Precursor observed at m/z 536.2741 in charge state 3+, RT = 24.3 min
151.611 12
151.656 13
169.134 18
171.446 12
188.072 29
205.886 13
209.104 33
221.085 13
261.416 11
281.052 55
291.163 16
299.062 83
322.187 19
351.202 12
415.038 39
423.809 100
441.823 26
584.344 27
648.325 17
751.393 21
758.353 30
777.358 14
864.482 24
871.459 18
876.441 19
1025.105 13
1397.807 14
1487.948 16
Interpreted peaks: 291.163 [y3], 584.344 [b5], 648.325 [y6], 777.358 [y7], 876.441 [y8]
Top candidate: KIDNLM[Oxidation]VEELDGSK
ID confidence: probable, 90%
Other possibilities: -
Mods: oxidation on M6
Molecular formula: C67H115N17O26S
Intensity explained: 13%
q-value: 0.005
Residues whose order the peaks leave open: K1-L5, E9-D11, G12-K14

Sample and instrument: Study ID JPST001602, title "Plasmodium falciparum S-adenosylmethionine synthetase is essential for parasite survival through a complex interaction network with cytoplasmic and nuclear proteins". Sample details: organism: Plasmodium falciparum; strain: NF54; extract: streptavidin pull-down of biotinylated proteins; method: nanoLC-MS/MS Orbitrap Exploris 480 DDA positive mode. The proteins were cleaved with trypsin. Fragmentation was done with HCD.